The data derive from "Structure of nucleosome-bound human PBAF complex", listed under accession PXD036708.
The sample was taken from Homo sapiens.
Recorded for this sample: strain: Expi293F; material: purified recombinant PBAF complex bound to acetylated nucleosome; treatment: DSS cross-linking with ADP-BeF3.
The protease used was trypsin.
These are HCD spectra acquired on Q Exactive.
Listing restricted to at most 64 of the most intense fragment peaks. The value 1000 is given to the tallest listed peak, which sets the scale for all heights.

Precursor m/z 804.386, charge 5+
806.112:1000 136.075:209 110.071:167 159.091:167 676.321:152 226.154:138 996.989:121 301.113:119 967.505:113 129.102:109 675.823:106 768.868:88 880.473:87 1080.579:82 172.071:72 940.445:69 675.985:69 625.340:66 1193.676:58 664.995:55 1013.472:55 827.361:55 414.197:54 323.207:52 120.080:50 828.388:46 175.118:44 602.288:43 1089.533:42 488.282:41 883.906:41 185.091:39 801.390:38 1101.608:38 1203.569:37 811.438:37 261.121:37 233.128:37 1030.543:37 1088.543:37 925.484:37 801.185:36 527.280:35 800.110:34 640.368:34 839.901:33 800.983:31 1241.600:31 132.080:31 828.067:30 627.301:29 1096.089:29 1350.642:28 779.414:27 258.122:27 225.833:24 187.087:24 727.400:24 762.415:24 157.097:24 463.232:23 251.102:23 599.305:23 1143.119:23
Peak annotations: [(175.118, "y1 +R"), (488.282, "y4 +AIE"), (625.340, "y5 +H"), (811.438, "y7 +SV"), (925.484, "y8 +N"), (1088.543, "y9 +Y"), (1203.569, "y10 +D"), (602.288, "y10++"), (1350.642, "y11 +F"), (675.823, "y11++"), (768.868, "y12++ +W"), (839.901, "y14++ +AA"), (1013.472, "y17++ +PSY"), (675.985, "y17+++"), (463.232, "b4"), (827.361, "b14++"), (883.906, "b15++ +I"), (940.445, "b16++ +I"), (627.301, "b16+++"), (996.989, "b17++ +I"), (664.995, "b17+++"), (1241.600, "b22++"), (828.067, "b22+++"), (185.091, "a2"), (800.983, "parent-NH3^5"), (251.102, "SY internal"), (258.122, "AW internal"), (110.071, "H immonium"), (120.080, "F immonium"), (136.075, "Y immonium"), (159.091, "W immonium"), (676.321, "y17+++ isotope"), (801.185, "parent-NH3^5 isotope"), (801.390, "parent-NH3^5 2nd isotope")]
Possible sequences:
  PDLHEDNVTEQTHHIIIPSYAAWFDYNSVHAIER: very likely
Modified residues: none
Molecular formula: C181H261N49O56
Theoretical neutral mass: 4016.9082 Da
Backbone bonds with an ion: 15 of 33
Specificity: one end was not made by the enzyme
Order taken from the database: P1-H4, E5-H14, P18-Y20, S28-V29, A31-E33